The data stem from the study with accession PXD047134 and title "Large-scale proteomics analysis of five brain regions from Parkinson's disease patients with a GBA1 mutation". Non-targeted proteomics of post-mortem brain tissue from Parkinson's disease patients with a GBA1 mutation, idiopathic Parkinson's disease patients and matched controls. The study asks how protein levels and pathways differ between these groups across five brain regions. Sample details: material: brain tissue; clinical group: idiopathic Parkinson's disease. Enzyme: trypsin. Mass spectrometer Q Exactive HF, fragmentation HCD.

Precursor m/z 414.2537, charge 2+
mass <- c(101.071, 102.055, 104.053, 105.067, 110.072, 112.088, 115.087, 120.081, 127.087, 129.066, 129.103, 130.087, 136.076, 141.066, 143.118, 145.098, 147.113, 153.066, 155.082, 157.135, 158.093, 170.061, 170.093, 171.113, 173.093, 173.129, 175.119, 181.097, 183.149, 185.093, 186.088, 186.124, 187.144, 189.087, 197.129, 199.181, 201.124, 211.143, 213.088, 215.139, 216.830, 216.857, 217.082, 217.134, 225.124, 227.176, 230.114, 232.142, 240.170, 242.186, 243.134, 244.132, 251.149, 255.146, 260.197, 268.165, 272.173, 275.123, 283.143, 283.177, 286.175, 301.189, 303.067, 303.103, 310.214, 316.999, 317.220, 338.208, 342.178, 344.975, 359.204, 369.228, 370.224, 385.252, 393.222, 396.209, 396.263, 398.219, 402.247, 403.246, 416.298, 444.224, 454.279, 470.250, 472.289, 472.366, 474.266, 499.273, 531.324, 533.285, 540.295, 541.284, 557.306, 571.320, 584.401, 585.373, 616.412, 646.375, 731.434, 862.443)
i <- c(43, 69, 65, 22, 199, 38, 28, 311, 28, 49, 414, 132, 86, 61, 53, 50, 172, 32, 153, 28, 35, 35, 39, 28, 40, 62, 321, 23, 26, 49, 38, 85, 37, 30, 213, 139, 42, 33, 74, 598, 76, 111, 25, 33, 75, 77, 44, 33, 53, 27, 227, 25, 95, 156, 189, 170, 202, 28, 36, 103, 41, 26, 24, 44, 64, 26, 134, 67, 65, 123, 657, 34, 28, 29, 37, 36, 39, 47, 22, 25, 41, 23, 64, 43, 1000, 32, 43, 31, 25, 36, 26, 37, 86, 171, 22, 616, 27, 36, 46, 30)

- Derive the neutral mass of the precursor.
  A neutral mass of 826.493 Da follows from (m/z − 1.00728) × 2.

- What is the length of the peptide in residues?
  7 amino acid residues.

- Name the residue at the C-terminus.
  It is arginine (R).

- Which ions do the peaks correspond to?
  175.119  y1 +R
385.252  y3 +PL
472.289  y4 +S
585.373  y5 +L
243.134  b2 +EI
158.093  y1-NH3
454.279  y4-H2O
225.124  b2-H2O
338.208  b3-H2O
102.055  a1
215.139  a2
112.088  imm R-NH3

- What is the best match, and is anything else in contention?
  EILSPLR (prob. 85%) / EILSLPR (prob. 10%)

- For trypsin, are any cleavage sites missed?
  The peptide contains none.

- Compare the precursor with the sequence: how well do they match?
  Calculated m/z: 414.2529; error: +1.9 ppm.

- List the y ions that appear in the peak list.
  y1, y3, y4 and y5.

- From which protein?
  von Willebrand factor A domain-containing protein 7 (VWA7, Q9Y334), residues 458 to 464 (shared; other genes: 1).